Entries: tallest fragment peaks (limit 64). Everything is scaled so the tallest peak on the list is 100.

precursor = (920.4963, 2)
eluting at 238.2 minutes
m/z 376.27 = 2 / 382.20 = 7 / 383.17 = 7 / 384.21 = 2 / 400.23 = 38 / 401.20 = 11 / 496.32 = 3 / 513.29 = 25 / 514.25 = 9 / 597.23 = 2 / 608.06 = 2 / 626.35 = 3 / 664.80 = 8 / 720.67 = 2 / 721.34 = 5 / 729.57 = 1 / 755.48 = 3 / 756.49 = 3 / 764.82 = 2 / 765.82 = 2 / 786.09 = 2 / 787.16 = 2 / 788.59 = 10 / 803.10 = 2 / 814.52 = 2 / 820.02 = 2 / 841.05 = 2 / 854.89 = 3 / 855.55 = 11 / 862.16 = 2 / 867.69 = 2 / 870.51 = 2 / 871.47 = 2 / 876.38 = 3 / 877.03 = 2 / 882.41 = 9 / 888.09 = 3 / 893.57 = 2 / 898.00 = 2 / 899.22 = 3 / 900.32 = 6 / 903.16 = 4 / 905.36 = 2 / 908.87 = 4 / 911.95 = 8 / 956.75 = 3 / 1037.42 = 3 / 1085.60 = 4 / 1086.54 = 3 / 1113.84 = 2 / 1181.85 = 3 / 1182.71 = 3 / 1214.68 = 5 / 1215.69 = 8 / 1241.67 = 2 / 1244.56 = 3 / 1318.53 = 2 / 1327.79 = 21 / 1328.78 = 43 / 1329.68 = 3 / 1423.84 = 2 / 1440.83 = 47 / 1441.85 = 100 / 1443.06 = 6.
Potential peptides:
  (+229.16)-GIEAGAEDLEILPNGL (prob. 0.65)
Observed mass: 1838.978 Da
Assigned peaks:
m/z 376.27 = 2 ? / 382.20 = 7 ? / 383.17 = 7 ? / 384.21 = 2 ? / 400.23 = 38 y4 / 401.20 = 11 y4 M+1 / 496.32 = 3 y5-NH3 / 513.29 = 25 y5 / 514.25 = 9 y5 M+1 / 597.23 = 2 ? / 608.06 = 2 ? / 626.35 = 3 y6 / 664.80 = 8 ? / 720.67 = 2 ? / 721.34 = 5 ? / 729.57 = 1 ? / 755.48 = 3 y7 / 756.49 = 3 ? / 764.82 = 2 ? / 765.82 = 2 ? / 786.09 = 2 ? / 787.16 = 2 ? / 788.59 = 10 ? / 803.10 = 2 ? / 814.52 = 2 ? / 820.02 = 2 ? / 841.05 = 2 ? / 854.89 = 3 ? / 855.55 = 11 ? / 862.16 = 2 ? / 867.69 = 2 ? / 870.51 = 2 ? / 871.47 = 2 ? / 876.38 = 3 ? / 877.03 = 2 ? / 882.41 = 9 ? / 888.09 = 3 ? / 893.57 = 2 ? / 898.00 = 2 ? / 899.22 = 3 ? / 900.32 = 6 ? / 903.16 = 4 ? / 905.36 = 2 ? / 908.87 = 4 ? / 911.95 = 8 ? / 956.75 = 3 ? / 1037.42 = 3 ? / 1085.60 = 4 b9 / 1086.54 = 3 b9 M+1 / 1113.84 = 2 ? / 1181.85 = 3 ? / 1182.71 = 3 ? / 1214.68 = 5 b10 / 1215.69 = 8 ? / 1241.67 = 2 ? / 1244.56 = 3 ? / 1318.53 = 2 ? / 1327.79 = 21 b11 / 1328.78 = 43 ? / 1329.68 = 3 ? / 1423.84 = 2 ? / 1440.83 = 47 y14 or b12 / 1441.85 = 100 ? / 1443.06 = 6 ?.

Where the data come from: The origin of the sample is Rattus norvegicus. Digestion protease: trypsin. Fragment spectra were generated by CID and measured on Orbitrap Fusion Lumos. The fragment scans are low resolution (about ±0.5 m/z).